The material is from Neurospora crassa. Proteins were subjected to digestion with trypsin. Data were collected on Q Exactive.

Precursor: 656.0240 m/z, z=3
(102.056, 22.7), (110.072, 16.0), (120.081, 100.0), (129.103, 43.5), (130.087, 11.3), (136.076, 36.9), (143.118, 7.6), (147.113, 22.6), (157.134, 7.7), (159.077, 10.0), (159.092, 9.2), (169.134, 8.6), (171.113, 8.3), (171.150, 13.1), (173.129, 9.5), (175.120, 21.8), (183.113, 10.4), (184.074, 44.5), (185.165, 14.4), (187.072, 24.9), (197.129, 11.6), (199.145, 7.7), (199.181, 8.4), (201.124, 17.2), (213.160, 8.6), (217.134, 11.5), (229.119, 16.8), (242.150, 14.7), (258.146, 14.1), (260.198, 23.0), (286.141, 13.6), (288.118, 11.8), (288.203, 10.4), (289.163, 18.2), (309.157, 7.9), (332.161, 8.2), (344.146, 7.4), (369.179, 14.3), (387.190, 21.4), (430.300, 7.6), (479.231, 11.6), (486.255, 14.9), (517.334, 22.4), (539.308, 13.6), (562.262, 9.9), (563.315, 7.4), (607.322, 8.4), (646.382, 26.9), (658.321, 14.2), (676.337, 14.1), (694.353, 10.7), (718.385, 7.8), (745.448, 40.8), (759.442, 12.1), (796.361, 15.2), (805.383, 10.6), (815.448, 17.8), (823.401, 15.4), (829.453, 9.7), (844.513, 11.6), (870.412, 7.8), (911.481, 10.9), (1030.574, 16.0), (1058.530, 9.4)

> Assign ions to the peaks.
y(1) +K = 147.113; y(2) +I = 260.198; y(4) +AV = 430.300; y(5) +S = 517.334; y(6) +E = 646.382; y(7) +V = 745.448; y(8) +V = 844.513; y(10) +GE = 1030.574; b(6) = 676.337; b(7) +F = 823.401; y(1)-H2O = 129.103; y(1)-NH3 = 130.087; b(6)-H2O = 658.321; b(7)-H2O = 805.383; a(1) = 102.056; int SAV = 258.146; int GEV = 286.141; int ESA = 288.118; int PFS = 332.161; int VESA = 387.190; int PFSF = 479.231; immonium F = 120.081

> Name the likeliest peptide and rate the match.
#1 (ac)-SSKPFSFIGEVVESAVIK (firm)

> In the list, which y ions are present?
y1, y2, y4, y5, y6, y7, y8 and y10.

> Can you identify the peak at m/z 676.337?
The signal at m/z 676.337 corresponds to b(6), namely the first 6 residues (SSKPFS), charge 1+.

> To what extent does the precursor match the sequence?
Calculated m/z: 656.0226; error: +2.2 ppm.

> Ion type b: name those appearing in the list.
b6 and b7.